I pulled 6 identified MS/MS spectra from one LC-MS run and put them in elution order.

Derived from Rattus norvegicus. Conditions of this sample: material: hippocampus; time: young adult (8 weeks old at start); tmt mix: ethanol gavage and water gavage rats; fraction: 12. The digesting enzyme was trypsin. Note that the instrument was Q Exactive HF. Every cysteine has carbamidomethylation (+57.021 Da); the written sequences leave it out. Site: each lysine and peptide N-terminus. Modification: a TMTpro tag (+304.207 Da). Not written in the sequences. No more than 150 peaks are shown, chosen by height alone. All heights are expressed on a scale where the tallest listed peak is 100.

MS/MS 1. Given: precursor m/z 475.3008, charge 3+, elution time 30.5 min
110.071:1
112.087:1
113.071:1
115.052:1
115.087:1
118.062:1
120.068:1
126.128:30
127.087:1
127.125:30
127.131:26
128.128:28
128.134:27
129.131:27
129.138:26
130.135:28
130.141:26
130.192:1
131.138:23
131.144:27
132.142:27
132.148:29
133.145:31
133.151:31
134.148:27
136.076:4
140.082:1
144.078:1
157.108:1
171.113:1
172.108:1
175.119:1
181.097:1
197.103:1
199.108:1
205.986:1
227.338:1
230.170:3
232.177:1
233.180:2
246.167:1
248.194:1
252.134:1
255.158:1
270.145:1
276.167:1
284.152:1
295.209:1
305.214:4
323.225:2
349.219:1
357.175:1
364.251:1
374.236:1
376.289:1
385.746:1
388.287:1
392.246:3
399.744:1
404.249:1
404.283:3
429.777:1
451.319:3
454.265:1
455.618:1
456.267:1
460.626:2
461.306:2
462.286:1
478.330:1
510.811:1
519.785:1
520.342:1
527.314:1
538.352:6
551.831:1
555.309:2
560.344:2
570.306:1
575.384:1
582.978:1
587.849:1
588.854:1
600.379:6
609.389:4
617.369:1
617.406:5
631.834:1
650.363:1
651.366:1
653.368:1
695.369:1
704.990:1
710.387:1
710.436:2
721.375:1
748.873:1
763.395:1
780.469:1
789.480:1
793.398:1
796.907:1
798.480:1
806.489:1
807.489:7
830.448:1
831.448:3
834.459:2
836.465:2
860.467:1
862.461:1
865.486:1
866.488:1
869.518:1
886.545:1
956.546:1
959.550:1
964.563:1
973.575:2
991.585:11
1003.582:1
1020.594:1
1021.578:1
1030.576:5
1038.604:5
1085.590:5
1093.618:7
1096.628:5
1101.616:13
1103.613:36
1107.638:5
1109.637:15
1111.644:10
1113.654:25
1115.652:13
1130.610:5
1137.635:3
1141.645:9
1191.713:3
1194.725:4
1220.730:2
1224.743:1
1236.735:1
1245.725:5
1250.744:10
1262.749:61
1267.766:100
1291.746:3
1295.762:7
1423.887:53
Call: VGRPTASK - 90%
Monoisotopic mass: 1422.8804 Da
Precursor mass error: +0.1 ppm
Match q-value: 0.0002
Peak labels: 112.09 imm. R-NH3, 126.13 reporter, 127.13 reporter, 127.13 reporter, 128.13 reporter, 128.13 reporter, 129.13 reporter, 129.14 reporter, 130.14 reporter, 130.14 reporter, 131.14 reporter, 131.14 reporter, 132.14 reporter, 132.15 reporter, 133.15 reporter, 133.15 reporter, 134.15 reporter, 305.21 intact tag, 349.22 b4-NH3++, 376.29 a1, 399.74 b5-NH3++, 404.25 y5++, 404.28 b1, 451.32 y1, 461.31 b2, 510.81 y7++, 520.34 y2-H2O, 538.35 y2, 600.38 b3-NH3, 609.39 y3, 617.41 b3, 710.44 y4, 789.48 y5-H2O, 798.48 b5-NH3, 807.49 y5, 869.52 b6-NH3, 886.55 b6, 956.55 b7-NH3, 973.58 b7, 1003.58 y7-NH3, 1423.89 precursor

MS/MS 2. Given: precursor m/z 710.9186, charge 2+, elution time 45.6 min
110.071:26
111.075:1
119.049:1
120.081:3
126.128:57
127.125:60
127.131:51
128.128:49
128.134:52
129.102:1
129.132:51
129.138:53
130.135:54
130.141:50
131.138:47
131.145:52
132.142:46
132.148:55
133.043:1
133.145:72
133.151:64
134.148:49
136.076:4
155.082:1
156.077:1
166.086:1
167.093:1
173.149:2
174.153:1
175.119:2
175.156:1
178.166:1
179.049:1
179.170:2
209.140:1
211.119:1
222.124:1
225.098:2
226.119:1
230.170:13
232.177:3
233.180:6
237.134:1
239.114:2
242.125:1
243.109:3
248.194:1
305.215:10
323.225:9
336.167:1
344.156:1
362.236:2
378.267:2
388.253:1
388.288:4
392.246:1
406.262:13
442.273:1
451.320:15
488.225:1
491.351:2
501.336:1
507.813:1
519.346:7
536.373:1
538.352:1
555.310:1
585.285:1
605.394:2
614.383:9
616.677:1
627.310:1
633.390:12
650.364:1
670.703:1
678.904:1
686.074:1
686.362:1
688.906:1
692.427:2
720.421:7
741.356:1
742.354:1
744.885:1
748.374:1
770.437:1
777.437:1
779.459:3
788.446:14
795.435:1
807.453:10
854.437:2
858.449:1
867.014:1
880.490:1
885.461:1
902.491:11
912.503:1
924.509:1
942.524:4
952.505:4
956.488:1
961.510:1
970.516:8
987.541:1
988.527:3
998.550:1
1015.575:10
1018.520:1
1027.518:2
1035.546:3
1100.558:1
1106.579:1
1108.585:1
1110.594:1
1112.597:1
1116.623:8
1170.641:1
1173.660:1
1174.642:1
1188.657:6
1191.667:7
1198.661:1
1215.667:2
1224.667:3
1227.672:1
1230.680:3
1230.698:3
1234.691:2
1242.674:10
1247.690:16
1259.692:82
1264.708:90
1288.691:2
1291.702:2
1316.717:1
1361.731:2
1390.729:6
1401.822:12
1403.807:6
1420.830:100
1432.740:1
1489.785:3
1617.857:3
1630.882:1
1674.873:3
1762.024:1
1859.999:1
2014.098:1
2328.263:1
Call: TLNSSYK - 99%
Monoisotopic mass: 1419.8219 Da
Precursor mass error: +0.5 ppm
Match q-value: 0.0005
Peak labels: 126.13 reporter, 127.13 reporter, 127.13 reporter, 128.13 reporter, 128.13 reporter, 129.13 reporter, 129.14 reporter, 130.14 reporter, 130.14 reporter, 131.14 reporter, 131.15 reporter, 132.14 reporter, 132.15 reporter, 133.15 reporter, 133.15 reporter, 134.15 reporter, 136.08 imm. Y, 305.22 intact tag, 378.27 a1, 406.26 b1, 451.32 y1, 491.35 a2, 501.34 b2-H2O, 519.35 b2, 605.39 a3, 614.38 y2, 633.39 b3, 692.43 a4, 720.42 b4, 770.44 y4-H2O, 779.46 a5, 788.45 y4, 807.45 b5, 885.46 y5-NH3, 902.49 y5, 942.52 a6, 952.51 b6-H2O, 970.52 b6, 998.55 y6-NH3, 1015.58 y6, 1420.83 precursor

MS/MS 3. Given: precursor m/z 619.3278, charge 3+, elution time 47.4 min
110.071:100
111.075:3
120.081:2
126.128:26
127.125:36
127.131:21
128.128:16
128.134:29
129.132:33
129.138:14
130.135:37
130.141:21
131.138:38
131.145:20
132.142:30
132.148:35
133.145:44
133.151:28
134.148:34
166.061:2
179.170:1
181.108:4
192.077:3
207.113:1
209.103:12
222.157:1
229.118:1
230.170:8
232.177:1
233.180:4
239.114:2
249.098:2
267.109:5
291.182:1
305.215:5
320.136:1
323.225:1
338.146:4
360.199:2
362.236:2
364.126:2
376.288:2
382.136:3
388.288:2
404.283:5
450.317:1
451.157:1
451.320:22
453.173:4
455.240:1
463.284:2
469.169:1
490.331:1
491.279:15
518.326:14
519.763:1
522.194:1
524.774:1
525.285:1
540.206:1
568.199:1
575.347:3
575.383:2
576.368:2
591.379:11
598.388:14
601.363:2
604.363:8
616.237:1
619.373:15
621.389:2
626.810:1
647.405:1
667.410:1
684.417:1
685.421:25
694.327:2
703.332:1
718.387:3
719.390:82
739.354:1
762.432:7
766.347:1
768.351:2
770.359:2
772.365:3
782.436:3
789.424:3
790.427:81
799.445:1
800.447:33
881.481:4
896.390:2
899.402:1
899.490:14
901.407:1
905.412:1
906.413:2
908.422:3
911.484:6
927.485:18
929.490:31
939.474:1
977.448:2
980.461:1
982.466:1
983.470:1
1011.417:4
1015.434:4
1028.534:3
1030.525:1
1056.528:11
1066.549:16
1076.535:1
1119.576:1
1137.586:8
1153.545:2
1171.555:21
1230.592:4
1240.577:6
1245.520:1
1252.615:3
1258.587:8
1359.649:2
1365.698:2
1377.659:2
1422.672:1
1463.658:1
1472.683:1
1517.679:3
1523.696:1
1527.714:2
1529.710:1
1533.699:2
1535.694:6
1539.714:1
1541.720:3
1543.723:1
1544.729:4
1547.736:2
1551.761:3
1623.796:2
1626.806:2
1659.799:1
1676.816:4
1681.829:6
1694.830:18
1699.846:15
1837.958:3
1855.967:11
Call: GEIDAHEDSFK - 99%
Monoisotopic mass: 1854.9609 Da
Precursor mass error: +0.4 ppm
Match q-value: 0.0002
Peak labels: 110.07 imm. H, 111.08 imm. H M+1, 120.08 imm. F, 126.13 reporter, 127.13 reporter, 127.13 reporter, 128.13 reporter, 128.13 reporter, 129.13 reporter, 129.14 reporter, 130.14 reporter, 130.14 reporter, 131.14 reporter, 131.15 reporter, 132.14 reporter, 132.15 reporter, 133.15 reporter, 133.15 reporter, 134.15 reporter, 181.11 AH-CO internal, 209.10 AH internal, 229.12 ID internal, 239.11 HE-CO internal, 249.10 HE-H2O internal, 267.11 HE internal, 291.18 y2-NH3++, 305.22 intact tag, 320.14 AHE-H2O internal, 338.15 AHE internal, 362.24 b1, 364.13 HED-H2O internal, 382.14 HED internal, 451.32 y1, 453.17 DAHE internal, 455.24 b6-H2O++, 463.28 a2, 469.17 HEDS internal, 491.28 b2, 519.76 b7-H2O++, 524.77 y6-H2O++, 576.37 a3, 598.39 y2, 604.36 b3, 626.81 y8++, 667.41 y3-H2O, 685.42 y3, 694.33 b10-H2O++, 703.33 b10++, 719.39 b4, 739.35 y10-NH3++, 762.43 a5, 782.44 y4-H2O, 790.43 b5, 800.45 y4, 899.49 a6, 911.48 y5-H2O, 927.49 b6, 929.49 y5, 1028.53 a7, 1056.53 b7, 1066.55 y6, 1119.58 y7-H2O, 1137.59 y7, 1153.55 b8-H2O, 1171.56 b8, 1230.59 a9, 1240.58 b9-H2O, 1252.62 y8, 1258.59 b9, 1365.70 y9, 1855.97 precursor

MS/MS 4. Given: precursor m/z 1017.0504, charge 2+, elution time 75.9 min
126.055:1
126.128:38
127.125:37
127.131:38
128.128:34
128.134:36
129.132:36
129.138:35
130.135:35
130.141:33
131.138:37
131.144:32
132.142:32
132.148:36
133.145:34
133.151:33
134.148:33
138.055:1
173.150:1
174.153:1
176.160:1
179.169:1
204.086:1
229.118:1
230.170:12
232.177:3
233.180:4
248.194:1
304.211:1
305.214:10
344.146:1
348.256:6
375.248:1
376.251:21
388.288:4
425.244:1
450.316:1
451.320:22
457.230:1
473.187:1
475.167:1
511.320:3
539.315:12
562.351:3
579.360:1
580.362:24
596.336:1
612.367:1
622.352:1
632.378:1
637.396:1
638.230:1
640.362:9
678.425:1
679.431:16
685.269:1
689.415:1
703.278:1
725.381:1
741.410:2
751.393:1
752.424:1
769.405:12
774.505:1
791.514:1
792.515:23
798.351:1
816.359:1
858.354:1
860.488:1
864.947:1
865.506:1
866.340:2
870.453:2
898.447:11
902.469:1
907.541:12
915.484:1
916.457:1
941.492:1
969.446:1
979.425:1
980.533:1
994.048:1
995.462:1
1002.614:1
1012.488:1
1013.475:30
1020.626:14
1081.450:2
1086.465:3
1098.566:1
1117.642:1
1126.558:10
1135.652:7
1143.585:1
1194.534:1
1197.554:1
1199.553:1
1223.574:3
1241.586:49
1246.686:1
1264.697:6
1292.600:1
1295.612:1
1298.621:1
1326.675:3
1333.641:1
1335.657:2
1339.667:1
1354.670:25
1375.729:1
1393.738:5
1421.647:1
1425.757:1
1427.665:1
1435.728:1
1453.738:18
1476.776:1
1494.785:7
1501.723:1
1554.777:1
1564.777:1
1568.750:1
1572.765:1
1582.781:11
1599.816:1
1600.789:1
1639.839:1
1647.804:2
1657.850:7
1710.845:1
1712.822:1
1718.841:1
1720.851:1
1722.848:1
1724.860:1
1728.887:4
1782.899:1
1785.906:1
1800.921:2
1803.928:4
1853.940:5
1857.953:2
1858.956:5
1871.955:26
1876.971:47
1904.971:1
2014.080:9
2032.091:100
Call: AYTEEDLDLVEK - 99%
Monoisotopic mass: 2032.0861 Da
Precursor mass error: +0.0 ppm
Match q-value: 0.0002
Source protein: C-1-tetrahydrofolate synthase, cytoplasmic (Mthfd1, P27653)
Taxon: Rattus norvegicus
Peak labels: 126.13 reporter, 127.13 reporter, 127.13 reporter, 128.13 reporter, 128.13 reporter, 129.13 reporter, 129.14 reporter, 130.14 reporter, 130.14 reporter, 131.14 reporter, 131.14 reporter, 132.14 reporter, 132.15 reporter, 133.15 reporter, 133.15 reporter, 134.15 reporter, 229.12 DL internal, 305.21 intact tag, 344.15 DLD internal, 348.26 a1, 376.25 b1, 451.32 y1, 457.23 DLDL internal, 473.19 EDLD internal, 475.17 TEED internal, 511.32 a2, 539.32 b2, 562.35 y2-H2O, 580.36 y2, 612.37 a3, 622.35 b3-H2O, 640.36 b3, 679.43 y3, 741.41 a4, 751.39 b4-H2O, 769.41 b4, 774.51 y4-H2O, 792.52 y4, 870.45 a5, 898.45 b5, 907.54 y5, 995.46 b6-H2O, 1002.61 y6-H2O, 1013.48 b6, 1020.63 y6, 1098.57 a7, 1117.64 y7-H2O, 1126.56 b7, 1135.65 y7, 1223.57 b8-H2O, 1241.59 b8, 1246.69 y8-H2O, 1264.70 y8, 1326.68 a9, 1354.67 b9, 1375.73 y9-H2O, 1393.74 y9, 1435.73 b10-H2O, 1453.74 b10, 1476.78 y10-H2O, 1494.79 y10, 1554.78 a11, 1564.78 b11-H2O, 1582.78 b11, 1639.84 y11-H2O, 1657.85 y11

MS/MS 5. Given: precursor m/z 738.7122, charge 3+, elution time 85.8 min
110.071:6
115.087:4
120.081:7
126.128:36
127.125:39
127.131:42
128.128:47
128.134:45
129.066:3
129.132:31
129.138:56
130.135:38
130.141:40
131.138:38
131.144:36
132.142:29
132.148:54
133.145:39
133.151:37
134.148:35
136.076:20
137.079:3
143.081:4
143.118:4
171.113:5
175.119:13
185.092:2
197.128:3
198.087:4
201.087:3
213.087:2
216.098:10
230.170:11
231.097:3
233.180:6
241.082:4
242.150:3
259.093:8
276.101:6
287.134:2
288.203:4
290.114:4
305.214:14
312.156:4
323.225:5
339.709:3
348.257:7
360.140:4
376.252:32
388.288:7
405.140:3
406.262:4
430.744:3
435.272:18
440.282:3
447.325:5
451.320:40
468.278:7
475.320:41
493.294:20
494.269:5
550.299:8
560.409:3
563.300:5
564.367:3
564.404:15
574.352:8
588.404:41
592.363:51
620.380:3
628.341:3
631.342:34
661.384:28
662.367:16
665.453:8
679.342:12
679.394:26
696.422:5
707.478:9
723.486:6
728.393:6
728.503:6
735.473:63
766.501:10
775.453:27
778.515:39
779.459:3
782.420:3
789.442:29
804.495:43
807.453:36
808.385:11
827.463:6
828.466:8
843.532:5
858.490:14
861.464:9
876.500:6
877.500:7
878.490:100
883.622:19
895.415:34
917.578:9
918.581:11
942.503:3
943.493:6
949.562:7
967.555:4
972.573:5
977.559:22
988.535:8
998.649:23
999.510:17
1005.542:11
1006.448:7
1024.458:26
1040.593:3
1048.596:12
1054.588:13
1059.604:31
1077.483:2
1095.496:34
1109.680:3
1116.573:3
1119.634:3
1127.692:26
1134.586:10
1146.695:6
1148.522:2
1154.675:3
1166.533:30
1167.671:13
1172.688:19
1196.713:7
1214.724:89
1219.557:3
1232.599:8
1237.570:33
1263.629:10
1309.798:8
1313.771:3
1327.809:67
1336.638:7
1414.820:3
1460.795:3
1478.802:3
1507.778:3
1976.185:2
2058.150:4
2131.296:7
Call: TSVSQAVAAAESEEDFLR - 99%
Monoisotopic mass: 2213.1136 Da
Precursor mass error: +0.5 ppm
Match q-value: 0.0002
Source protein: Tubulin polyglutamylase complex subunit 1 (Tpgs1, D4A463)
Taxon: Rattus norvegicus
Peak labels: 120.08 imm. F, 126.13 reporter, 127.13 reporter, 127.13 reporter, 128.13 reporter, 128.13 reporter, 129.13 reporter, 129.14 reporter, 130.14 reporter, 130.14 reporter, 131.14 reporter, 131.14 reporter, 132.14 reporter, 132.15 reporter, 133.15 reporter, 133.15 reporter, 134.15 reporter, 175.12 y1, 242.15 AVA internal, 287.13 SQA internal, 288.20 y2, 305.21 intact tag, 406.26 b1, 435.27 y3, 493.29 b2, 550.30 y4, 564.37 a3, 574.35 b3-H2O, 592.36 b3, 661.38 b4-H2O, 679.34 y5, 679.39 b4, 779.46 a5, 789.44 b5-H2O, 807.45 b5, 808.39 y6, 861.46 b6-NH3, 878.49 b6, 895.42 y7, 949.56 a7, 977.56 b7, 1006.45 y8-H2O, 1024.46 y8, 1048.60 b8, 1077.48 y9-H2O, 1095.50 y9, 1119.63 b9, 1148.52 y10-H2O, 1166.53 y10, 1219.56 y11-H2O, 1237.57 y11, 1336.64 y12

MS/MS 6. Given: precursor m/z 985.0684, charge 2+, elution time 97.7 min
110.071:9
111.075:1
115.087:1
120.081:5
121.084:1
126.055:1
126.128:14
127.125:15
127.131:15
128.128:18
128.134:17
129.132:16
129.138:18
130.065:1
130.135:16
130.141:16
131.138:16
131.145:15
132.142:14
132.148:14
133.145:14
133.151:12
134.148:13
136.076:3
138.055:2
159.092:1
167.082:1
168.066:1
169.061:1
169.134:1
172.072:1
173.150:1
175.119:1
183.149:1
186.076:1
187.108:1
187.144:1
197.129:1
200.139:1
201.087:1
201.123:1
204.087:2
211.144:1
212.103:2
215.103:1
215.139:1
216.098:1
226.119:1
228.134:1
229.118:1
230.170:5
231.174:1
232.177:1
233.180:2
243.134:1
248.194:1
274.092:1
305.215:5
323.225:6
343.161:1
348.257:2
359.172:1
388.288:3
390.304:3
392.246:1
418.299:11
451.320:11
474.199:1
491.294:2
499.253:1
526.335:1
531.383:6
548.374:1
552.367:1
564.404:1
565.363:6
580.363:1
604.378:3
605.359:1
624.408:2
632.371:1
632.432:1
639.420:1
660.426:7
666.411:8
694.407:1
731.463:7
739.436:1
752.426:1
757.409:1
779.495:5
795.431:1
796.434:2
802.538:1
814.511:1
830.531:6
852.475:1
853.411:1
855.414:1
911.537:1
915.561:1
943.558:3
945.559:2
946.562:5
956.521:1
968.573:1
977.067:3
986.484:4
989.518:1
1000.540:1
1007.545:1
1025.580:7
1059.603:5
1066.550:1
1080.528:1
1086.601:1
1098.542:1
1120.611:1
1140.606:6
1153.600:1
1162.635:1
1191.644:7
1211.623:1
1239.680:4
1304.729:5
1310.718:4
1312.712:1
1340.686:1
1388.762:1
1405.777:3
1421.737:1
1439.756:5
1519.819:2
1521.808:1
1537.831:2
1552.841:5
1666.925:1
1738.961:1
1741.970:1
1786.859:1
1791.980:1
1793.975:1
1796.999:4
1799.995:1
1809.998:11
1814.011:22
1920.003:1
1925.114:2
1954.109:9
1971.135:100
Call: LIEAVDNMLTNK - 99%
Monoisotopic mass: 1968.1211 Da
Precursor mass error: +0.6 ppm
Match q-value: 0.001
Source protein: EH-domain containing 4 (Ehd4, Q8R3Z7)
Taxon: Rattus norvegicus
Peak labels: 126.13 reporter, 127.13 reporter, 127.13 reporter, 128.13 reporter, 128.13 reporter, 129.13 reporter, 129.14 reporter, 130.14 reporter, 130.14 reporter, 131.14 reporter, 131.15 reporter, 132.14 reporter, 132.15 reporter, 133.15 reporter, 133.15 reporter, 134.15 reporter, 305.22 intact tag, 359.17 NML internal, 390.30 a1, 418.30 b1, 451.32 y1, 474.20 DNML internal, 531.38 b2, 565.36 y2, 632.43 a3, 660.43 b3, 666.41 y3, 731.46 b4, 779.50 y4, 802.54 a5, 830.53 b5, 945.56 b6, 1007.55 y6-NH3, 1059.60 b7, 1421.74 y10-NH3